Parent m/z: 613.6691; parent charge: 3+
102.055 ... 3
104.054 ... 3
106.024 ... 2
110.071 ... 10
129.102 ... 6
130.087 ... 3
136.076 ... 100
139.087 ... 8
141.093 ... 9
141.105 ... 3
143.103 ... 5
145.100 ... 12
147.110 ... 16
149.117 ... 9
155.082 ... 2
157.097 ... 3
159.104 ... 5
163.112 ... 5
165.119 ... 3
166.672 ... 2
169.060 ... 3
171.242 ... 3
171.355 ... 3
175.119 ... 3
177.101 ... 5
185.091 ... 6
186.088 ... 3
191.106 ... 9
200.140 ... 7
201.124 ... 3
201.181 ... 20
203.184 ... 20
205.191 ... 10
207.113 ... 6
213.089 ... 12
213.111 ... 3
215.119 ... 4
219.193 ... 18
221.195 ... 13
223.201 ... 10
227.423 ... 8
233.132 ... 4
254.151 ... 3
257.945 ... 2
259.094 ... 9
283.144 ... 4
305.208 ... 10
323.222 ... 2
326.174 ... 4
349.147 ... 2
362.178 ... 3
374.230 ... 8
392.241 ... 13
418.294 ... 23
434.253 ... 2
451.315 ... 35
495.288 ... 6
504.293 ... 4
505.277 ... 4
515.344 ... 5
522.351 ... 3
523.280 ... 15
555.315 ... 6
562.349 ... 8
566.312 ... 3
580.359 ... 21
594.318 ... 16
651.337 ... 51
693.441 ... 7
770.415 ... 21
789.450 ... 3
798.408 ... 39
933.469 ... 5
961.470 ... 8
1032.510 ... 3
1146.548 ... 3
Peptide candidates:
1. [iTRAQ8plex]-SMAGFYANLEK[iTRAQ8plex] (confidence 99%)
Precursor error: -0.2 ppm | Matched intensity: 51% | Bond coverage: 10 of 10 | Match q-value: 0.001 | Measured neutral mass: 1837.985 Da | Stretches of unproven order: none
Annotation: {"102.055": "immonium E", "104.054": "immonium M", "136.076": "immonium Y", "186.088": "int(AN)", "305.208": "whole tag", "349.147": "int(YAN)", "392.241": "b1", "451.315": "y1", "495.288": "a2", "523.280": "b2", "562.349": "y2-H2O", "580.359": "y2", "594.318": "b3", "651.337": "b4", "693.441": "y3", "770.415": "a5", "798.408": "b5", "933.469": "a6", "961.470": "b6", "1032.510": "b7", "1146.548": "b8"}

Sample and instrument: Sample source (organism): Capra hircus. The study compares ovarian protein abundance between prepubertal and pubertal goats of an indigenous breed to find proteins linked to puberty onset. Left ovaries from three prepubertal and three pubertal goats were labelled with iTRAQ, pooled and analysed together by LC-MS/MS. Recorded for this sample: strain: Anhui white goat; material: ovary; itraq mix: prepubertal and pubertal ovaries. Proteolysis: trypsin. These spectra were measured on Q Exactive HF.